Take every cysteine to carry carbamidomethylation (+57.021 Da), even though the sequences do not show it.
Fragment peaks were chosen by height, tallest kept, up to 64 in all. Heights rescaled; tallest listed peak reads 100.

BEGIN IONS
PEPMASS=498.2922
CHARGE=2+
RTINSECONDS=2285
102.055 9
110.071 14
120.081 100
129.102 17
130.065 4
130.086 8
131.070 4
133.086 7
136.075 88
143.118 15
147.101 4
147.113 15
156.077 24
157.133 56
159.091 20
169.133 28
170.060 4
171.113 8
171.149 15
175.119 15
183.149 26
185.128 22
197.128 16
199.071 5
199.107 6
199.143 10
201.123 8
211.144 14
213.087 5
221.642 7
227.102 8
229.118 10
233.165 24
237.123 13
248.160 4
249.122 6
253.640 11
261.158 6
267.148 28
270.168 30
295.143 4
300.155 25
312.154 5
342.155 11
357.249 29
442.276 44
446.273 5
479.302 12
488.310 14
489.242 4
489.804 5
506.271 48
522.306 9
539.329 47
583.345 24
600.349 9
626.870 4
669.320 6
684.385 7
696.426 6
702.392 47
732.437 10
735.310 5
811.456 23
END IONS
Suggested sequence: ALDLPEPLK, 99%
Elemental formula: C46H78N10O14
Monoisotopic mass: 994.5699 Da
Mass error: -0.1 ppm
Explained intensity: 21%
Backbone bonds with an ion: 5 of 8
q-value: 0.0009
Order taken from the database: A1-L2, P5-E6, P7-L8
Peak labels:
157.133	a2+
357.249	y3+
300.155	b3+
583.345	y5+
811.456	y7+
185.128	b2+
129.102	y1-H2O+
147.113	y1+
102.055	immonium E
130.086	y1-NH3+
696.426	y6+

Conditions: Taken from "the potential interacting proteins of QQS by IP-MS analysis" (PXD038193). The sample comes from Arabidopsis thaliana. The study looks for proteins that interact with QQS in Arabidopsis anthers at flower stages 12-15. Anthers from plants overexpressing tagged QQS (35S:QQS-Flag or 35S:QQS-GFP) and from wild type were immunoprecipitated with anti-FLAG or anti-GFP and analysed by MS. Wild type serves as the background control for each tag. Experimental condition: material: anthers; time: flower stage 12-15; genotype: QQS overexpression (35S:QQS-GFP); extract: anti-GFP immunoprecipitation. The digest was prepared with trypsin. Acquisition: HCD on LTQ.